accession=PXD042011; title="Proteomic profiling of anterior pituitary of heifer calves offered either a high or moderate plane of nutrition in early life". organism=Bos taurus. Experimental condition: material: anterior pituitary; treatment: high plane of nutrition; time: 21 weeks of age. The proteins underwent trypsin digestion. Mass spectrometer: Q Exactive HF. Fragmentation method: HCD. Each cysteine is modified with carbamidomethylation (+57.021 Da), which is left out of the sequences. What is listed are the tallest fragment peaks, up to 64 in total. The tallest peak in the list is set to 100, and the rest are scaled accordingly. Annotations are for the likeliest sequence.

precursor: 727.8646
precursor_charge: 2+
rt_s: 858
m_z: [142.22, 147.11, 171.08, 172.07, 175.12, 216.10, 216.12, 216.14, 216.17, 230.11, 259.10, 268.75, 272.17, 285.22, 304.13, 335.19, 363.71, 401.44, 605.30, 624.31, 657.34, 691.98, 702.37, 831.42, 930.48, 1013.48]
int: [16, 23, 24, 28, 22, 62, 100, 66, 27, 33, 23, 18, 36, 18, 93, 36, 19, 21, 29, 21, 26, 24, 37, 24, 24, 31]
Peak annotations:
y1 +K 147.11
y3 +ST 335.19
y8 702.37
y9 +E 831.42
y10 +V 930.48
b3 +SAA 230.11
b7 624.31
Candidates, best first:
1. SAAASHVEGPGGVSTK - 90%
Mods: none; Elemental formula: C60H99N19O23; Calculated monoisotopic mass: 1453.7161 Da; Mass error: -1.0 ppm; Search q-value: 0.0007; From protein: Zinc finger protein 512 (ZNF512, A4FV61); Residues: 85-100